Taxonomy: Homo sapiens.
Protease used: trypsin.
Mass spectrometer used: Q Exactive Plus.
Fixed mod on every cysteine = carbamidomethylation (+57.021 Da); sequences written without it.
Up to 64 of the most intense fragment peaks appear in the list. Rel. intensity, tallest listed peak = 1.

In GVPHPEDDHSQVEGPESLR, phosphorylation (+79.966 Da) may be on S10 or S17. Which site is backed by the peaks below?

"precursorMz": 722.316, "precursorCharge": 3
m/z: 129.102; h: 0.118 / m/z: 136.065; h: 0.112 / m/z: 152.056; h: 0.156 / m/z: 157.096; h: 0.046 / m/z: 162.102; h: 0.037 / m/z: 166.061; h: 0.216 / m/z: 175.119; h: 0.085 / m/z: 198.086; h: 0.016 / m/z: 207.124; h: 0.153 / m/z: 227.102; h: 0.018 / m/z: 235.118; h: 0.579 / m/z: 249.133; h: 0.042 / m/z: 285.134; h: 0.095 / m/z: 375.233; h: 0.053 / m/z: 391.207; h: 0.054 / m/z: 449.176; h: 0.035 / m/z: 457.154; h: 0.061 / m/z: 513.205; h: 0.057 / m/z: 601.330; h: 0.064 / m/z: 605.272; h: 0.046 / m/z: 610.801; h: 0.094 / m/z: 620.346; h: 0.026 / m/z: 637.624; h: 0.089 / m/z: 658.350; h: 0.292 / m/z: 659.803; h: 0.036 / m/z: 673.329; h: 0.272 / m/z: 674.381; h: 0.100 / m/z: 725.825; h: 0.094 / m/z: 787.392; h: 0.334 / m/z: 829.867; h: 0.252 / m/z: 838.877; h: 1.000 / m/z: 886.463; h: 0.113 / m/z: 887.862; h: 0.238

Supporting ion data: y6 at 658.350, y7 at 787.392 and y8 at 886.463. Fit: S10, not S17. The modification is on S10: GVPHPEDDHS[+79.9663]QVEGPESLR.

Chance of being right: 99%
Ions assigned:
a2: 129.102
b2: 157.096
y1: 175.119
int PH-CO: 207.124
int PE: 227.102
int PH: 235.118
y3: 375.233
b4: 391.207
int PEDD: 457.154
y5: 601.330
y11-H3PO4²⁺: 610.801
y6: 658.350
y13-H3PO4²⁺: 725.825
y7: 787.392
y15-H3PO4²⁺: 838.877
y8: 886.463
y15²⁺: 887.862